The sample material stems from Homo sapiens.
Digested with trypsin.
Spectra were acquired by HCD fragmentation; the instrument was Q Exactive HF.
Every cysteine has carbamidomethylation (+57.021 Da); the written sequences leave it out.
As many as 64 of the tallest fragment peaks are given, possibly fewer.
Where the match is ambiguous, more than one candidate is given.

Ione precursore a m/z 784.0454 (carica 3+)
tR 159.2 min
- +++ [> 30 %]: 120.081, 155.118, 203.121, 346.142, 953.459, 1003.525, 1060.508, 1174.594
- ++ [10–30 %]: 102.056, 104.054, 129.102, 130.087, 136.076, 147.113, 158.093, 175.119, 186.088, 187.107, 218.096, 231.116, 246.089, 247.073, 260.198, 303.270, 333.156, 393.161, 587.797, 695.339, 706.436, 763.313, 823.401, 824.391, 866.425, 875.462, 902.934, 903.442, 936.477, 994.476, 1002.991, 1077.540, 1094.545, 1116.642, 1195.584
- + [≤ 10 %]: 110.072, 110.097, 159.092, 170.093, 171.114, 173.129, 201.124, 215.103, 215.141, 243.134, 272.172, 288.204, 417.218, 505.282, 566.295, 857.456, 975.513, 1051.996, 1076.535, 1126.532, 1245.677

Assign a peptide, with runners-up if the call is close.
VMDVTGDEEEEIKQEINMLK
ID confidence: 99%

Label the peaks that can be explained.
102.056 immonium E
104.054 immonium M
129.102 y_1-H2O
130.087 y_1-NH3
147.113 y_1
203.121 a_2
231.116 b_2
260.198 y_2
346.142 b_3
505.282 y_4
857.456 y_7-H2O
875.462 y_7
902.934 y_15++
903.442 y_15++ iso1
953.459 y_16++
994.476 y_17-NH3++
1002.991 y_17++
1051.996 y_18-NH3++
1060.508 y_18++
1116.642 y_9
1245.677 y_10